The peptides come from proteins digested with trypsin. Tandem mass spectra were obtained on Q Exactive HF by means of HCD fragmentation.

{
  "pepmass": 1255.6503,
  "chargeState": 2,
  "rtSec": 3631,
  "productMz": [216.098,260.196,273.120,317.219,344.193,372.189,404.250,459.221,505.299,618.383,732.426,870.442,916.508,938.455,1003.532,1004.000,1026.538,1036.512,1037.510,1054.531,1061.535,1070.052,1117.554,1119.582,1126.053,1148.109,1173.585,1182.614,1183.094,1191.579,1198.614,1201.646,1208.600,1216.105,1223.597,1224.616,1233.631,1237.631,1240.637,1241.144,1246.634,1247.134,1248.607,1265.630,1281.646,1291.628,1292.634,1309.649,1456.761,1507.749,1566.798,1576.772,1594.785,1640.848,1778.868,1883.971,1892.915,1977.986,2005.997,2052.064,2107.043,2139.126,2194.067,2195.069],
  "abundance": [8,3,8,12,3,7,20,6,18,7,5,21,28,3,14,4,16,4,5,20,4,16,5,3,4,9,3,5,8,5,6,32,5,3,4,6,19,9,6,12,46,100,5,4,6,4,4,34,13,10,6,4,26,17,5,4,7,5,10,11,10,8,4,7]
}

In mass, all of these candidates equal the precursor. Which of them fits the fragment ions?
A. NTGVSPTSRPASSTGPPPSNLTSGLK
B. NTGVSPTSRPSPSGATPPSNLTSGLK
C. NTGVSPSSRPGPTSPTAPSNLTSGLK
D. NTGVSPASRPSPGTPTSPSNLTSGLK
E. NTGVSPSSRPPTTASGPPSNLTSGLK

D
Matched b and y ions per candidate: 26 for A, 26 for B, 26 for C, 35 for D and 26 for E.

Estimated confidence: 99%
Assigned peaks: precursor-NH3++ = 1247.134 | precursor-H2O++ = 1246.634 | b_14 = 1309.649 | y_12 = 1201.646 | y_9 = 916.508 | b_17 = 1594.785 | b_9 = 870.442 | b_11 = 1054.531 | y_4 = 404.250 | y_5 = 505.299 | y_17 = 1640.848 | y_22++ = 1070.052 | y_21++ = 1026.538 | y_10 = 1003.532 | y_15 = 1456.761 | y_3 = 317.219 | y_21 = 2052.064 | b_16 = 1507.749 | b_22 = 2107.043 | b_21 = 2005.997 | y_24++ = 1148.109 | y_22 = 2139.126 | b_3 = 273.120 | b_2 = 216.098 | y_6 = 618.383 | b_20 = 1892.915 | b_4 = 372.189 | b_23 isotope = 2195.069 | b_5 = 459.221 | a_17 = 1566.798 | y_25++ = 1198.614 | y_7 = 732.426 | b_19 = 1778.868 | b_13-NH3 = 1191.579 | b_11-NH3 = 1037.510 | b_13 = 1208.600 | b_14-NH3 = 1292.634 | b_17-H2O = 1576.772 | b_23 = 2194.067 | b_11-H2O = 1036.512 | b_24++ = 1126.053 | y_22-NH3++ = 1061.535 | y_19 = 1883.971 | b_14-H2O = 1291.628 | a_4 = 344.193 | y_2 = 260.196 | b_25-H2O++ = 1173.585 | y_23++ = 1119.582 | b_20-NH3++ = 938.455